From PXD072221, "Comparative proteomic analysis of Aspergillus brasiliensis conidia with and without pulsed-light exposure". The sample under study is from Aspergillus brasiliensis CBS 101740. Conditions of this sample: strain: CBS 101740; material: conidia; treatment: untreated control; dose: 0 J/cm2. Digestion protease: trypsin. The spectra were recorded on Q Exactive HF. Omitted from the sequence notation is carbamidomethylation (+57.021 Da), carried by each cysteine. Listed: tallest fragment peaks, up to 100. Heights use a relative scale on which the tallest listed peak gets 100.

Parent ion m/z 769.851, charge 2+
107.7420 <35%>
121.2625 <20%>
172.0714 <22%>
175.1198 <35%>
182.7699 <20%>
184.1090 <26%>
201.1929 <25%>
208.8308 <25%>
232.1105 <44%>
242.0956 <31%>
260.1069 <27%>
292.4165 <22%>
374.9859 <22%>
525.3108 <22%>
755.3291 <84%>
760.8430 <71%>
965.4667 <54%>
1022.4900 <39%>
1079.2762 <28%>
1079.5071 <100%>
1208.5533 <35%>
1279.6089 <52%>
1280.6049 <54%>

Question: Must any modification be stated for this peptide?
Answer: No, there is none to report.

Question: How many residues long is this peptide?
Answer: Residues: 14.

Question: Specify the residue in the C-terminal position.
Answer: R, arginine.

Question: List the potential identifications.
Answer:
1. QMAEGGPISEYSNR 99%

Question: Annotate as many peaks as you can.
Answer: {"1079.51": "y10", "755.33": "y6", "760.84": "prec-H2O++", "1280.60": "y12 isotope", "965.47": "y8", "1279.61": "y12", "232.11": "a2", "1022.49": "y9", "1208.55": "y11", "175.12": "y1", "242.10": "b2-H2O", "260.11": "b2"}

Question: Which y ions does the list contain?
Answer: y1, y6, y8, y9, y10, y11 and y12.

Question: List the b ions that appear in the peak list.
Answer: b2.

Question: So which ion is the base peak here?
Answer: At m/z 1079.5071: y10, corresponding to the last 10 residues (GGPISEYSNR), charge 1+.

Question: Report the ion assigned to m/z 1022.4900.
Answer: mz=1022.4900; ion=y9; description=the last 9 residues (GPISEYSNR), charge 1+